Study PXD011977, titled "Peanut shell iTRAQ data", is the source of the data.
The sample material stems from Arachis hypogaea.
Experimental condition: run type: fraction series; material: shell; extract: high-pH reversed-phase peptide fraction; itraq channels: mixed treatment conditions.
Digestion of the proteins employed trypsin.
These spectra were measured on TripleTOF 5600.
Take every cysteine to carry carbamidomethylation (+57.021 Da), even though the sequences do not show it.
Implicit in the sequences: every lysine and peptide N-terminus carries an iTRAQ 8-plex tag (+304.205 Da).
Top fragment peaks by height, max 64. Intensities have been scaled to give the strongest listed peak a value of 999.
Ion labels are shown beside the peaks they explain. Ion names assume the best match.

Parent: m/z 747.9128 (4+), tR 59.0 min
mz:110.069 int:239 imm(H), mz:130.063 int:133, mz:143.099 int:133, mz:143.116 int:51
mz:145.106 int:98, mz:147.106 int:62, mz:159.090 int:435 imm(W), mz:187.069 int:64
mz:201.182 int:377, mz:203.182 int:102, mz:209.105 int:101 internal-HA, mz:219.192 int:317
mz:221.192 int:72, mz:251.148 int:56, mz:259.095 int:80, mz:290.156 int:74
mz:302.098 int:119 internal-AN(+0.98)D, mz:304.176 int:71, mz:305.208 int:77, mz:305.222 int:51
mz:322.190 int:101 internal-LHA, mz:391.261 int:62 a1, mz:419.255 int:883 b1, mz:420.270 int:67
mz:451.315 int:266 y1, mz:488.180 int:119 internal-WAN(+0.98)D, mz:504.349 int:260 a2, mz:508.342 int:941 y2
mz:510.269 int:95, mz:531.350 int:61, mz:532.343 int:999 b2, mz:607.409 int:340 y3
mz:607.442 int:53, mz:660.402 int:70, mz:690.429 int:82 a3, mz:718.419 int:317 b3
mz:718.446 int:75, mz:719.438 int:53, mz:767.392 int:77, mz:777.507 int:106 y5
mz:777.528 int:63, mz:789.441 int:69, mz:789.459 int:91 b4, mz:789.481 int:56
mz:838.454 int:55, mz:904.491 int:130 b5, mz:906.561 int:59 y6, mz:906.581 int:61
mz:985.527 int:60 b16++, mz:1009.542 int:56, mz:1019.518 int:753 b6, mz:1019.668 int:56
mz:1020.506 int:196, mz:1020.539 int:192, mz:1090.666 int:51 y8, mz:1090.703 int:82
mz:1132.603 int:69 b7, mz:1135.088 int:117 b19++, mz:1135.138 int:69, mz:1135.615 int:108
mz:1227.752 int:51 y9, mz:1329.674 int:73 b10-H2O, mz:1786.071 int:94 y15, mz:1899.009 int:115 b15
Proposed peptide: NIWAN(+0.98)DLAGSLSTLHALEGIVGK
Confidence in the match: confident
Modifications: deamidation on N5 | Molecular formula: C120[13C]14H218N34[15N]2O40 | Theoretical neutral mass: 2987.6541 Da | Bond coverage: 17 of 22 | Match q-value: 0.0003 | Neutral mass: 2987.622 Da